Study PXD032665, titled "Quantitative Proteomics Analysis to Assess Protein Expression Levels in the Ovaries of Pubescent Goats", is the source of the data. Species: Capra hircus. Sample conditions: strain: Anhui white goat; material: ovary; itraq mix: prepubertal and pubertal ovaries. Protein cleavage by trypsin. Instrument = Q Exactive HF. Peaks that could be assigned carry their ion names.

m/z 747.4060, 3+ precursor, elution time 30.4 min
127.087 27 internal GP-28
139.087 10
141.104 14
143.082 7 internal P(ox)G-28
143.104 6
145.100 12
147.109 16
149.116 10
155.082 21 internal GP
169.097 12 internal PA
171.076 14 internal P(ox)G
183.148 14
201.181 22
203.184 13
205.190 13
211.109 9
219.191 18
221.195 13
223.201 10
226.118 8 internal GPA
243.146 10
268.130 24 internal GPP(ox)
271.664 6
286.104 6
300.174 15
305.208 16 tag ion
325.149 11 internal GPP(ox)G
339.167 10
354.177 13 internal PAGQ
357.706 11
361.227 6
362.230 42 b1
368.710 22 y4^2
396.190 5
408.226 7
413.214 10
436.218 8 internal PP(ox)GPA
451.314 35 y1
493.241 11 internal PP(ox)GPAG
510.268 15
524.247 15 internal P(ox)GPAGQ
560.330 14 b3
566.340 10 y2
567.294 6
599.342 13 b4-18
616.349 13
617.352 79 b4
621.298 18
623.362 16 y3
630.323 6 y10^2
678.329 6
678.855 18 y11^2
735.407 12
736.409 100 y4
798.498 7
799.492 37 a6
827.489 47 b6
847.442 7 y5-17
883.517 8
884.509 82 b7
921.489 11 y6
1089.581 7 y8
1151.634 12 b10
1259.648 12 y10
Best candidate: (itraq8)-GPTGPIGPP(ox)GPAGQP(ox)GDK(itraq8)
Reliability: 75%